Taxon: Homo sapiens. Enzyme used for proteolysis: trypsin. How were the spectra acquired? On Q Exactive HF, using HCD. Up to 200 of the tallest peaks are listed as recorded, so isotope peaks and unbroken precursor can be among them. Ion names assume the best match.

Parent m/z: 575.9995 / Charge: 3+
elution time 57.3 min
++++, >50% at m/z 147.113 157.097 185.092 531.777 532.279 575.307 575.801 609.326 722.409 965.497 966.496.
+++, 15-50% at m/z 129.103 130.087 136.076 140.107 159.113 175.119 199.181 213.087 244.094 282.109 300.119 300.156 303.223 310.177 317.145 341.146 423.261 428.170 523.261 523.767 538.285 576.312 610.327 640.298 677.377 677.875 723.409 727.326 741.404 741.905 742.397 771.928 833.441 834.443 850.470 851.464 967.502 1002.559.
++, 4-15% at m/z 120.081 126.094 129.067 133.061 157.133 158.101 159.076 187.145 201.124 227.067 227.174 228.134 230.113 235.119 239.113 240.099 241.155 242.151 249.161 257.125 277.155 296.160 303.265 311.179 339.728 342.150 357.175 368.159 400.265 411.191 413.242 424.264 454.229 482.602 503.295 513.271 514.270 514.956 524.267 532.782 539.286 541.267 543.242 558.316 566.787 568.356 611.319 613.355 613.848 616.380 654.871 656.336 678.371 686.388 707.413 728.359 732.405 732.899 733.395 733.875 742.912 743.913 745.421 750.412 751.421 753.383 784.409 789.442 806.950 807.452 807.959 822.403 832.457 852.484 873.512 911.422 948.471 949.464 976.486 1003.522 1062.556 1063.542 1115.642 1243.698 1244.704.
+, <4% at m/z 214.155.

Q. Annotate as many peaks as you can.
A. 175.119 (y(1) +R), 503.295 (y(4) +NTL), 616.380 (y(5) +L), 745.421 (y(6) +E), 873.512 (y(7) +K), 1002.559 (y(8) +E), 1115.642 (y(9) +L), 558.316 (y(9)++), 1243.698 (y(10) +Q), 686.388 (y(11)++ +Q), 750.412 (y(12)++ +Q), 806.950 (y(13)++ +I), 227.174 (b(2) +LI), 613.355 (y(10)-H2O++), 613.848 (y(10)-NH3++), 677.377 (y(11)-H2O++), 677.875 (y(11)-NH3++), 741.404 (y(12)-H2O++), 741.905 (y(12)-NH3++), 707.413 (b(6)-NH3), 199.181 (a(2)), 678.371 (y(11)-NH3++ isotope), 807.452 (y(13)++ isotope), 807.959 (y(13)++ 2nd isotope), 1244.704 (y(10) isotope)

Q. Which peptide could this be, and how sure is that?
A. LIQQQLEKELNTLR (firm, 99%)

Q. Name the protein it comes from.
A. Signal recognition particle receptor subunit beta (SRPRB, Q9Y5M8), residues 192 to 205.

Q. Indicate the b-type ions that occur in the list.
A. b2.

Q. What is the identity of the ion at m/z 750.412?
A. The peak at m/z 750.412 is y(12)++: the last 12 residues (QQQLEKELNTLR), charge 2+.

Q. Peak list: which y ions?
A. y1, y4, y5, y6, y7, y8, y9, y10, y11, y12 and y13.